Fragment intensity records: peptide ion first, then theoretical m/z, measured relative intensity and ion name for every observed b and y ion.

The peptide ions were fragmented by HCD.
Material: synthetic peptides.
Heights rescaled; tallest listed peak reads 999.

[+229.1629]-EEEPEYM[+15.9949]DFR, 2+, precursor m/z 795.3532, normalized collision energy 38
175.119 170 y1
322.187 999 y2
359.213 140 b1
437.214 30 y3
488.255 180 b2
617.298 320 b3
714.351 30 b4
843.393 170 b5
1006.457 50 b6

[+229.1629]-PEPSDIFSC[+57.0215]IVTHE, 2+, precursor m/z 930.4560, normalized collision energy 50
148.060 10 y1
285.119 230 y2
327.223 20 b1
386.167 30 y3
456.266 400 b2
553.318 20 b3
640.350 30 b4
755.377 999 b5
868.461 180 b6
1015.530 40 b7
1102.562 20 b8

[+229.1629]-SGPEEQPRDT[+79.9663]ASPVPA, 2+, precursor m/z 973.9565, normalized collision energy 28
187.108 440 y2
317.202 110 b1
374.224 80 b2
383.229 80 y4
470.261 50 y5
600.319 80 b4
613.304 180 b9^2
703.811 90 b10^2
729.362 110 b5
739.330 60 b11^2
782.846 350 b12^2
857.420 170 b6
880.906 999 b14^2
929.433 70 b15^2
1090.493 80 y10

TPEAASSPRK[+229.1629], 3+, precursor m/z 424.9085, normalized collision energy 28
199.108 160 b2
315.218 20 y3^2
328.150 20 b3
358.734 20 y4^2
376.276 90 y1
402.250 90 y5^2
437.769 230 y6^2
473.288 719 y7^2
537.809 999 y8^2
586.335 280 y9^2

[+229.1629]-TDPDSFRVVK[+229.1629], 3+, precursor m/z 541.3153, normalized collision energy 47
331.218 170 b1
365.760 30 y4^2
376.276 460 y1
439.295 30 y5^2
446.245 999 b2
475.344 390 y2
482.811 320 y6^2
524.767 30 b7^2
543.298 30 b3
574.413 210 y3
588.851 250 y8^2
658.325 280 b4
745.357 80 b5
892.425 20 b6

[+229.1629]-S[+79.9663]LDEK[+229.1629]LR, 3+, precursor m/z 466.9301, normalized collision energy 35
175.119 460 y1
288.203 80 y2
323.234 200 y3^2
387.755 999 y4^2
397.169 80 b1
445.269 120 y5^2
501.811 180 y6^2
556.294 200 b5^2
612.836 90 b6^2
625.280 130 b3
754.322 20 b4

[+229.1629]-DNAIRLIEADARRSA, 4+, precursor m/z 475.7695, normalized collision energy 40
177.087 10 y2
245.148 819 y4^2
280.667 999 y5^2
333.188 40 y3
338.180 40 y6^2
345.197 80 b1
373.699 40 y7^2
400.235 110 b5^2
438.220 20 y8^2
456.777 60 b6^2
459.240 110 b2
494.762 30 y9^2
513.319 60 b7^2
519.294 20 y14^3
530.277 150 b3
551.304 30 y10^2
577.840 130 b8^2
613.359 40 b9^2
643.361 30 b4
670.872 260 b10^2